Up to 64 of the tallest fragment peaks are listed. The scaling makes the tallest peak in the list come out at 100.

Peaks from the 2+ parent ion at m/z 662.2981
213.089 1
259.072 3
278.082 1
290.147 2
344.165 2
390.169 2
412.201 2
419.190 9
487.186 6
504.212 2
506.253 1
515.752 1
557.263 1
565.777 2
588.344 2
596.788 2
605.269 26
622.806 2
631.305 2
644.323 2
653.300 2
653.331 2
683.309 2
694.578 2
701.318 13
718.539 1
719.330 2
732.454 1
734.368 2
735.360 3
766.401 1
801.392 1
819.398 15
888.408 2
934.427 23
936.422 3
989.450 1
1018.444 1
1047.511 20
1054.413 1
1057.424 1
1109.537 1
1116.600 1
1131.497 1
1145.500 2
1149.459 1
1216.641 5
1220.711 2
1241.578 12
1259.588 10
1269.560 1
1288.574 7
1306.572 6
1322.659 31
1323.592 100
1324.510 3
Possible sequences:
#1 EM[Oxidation]IDK[hydroxyisobutyryl]WEDR: 90%
PTMs: oxidation on M2 and hydroxyisobutyrylation on K5 | Theoretical neutral mass: 1322.5813 Da | Mass error: +0.3 ppm | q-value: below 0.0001 | Protein match: Spectrin beta chain, non-erythrocytic 1 (Sptbn1, Q62261) | Position in protein: 2001-2009 | Order taken from the database: E1-M2, D8-R9
Fragment assignments: b(2)-CH4SO = 213.09; b(2)-H2O = 259.07; y(2) = 290.15; b(3) = 390.17; y(3) = 419.19; b(4)-H2O = 487.19; y(7)-NH3++ = 515.75; y(4) = 605.27; parent-H2O++ = 653.30; b(5)-H2O = 701.32; b(5) = 719.33; y(5)-H2O = 801.39; y(5) = 819.40; y(6) = 934.43; y(7) = 1047.51; parent = 1323.59

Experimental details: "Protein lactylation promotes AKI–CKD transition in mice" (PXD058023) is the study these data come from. The specimen is from Mus musculus. The digest was prepared with trypsin. The mass spectrometer used for acquisition was timsTOF Pro. Processing: isotope clusters collapsed and converted to charge 1; other peaks left as measured.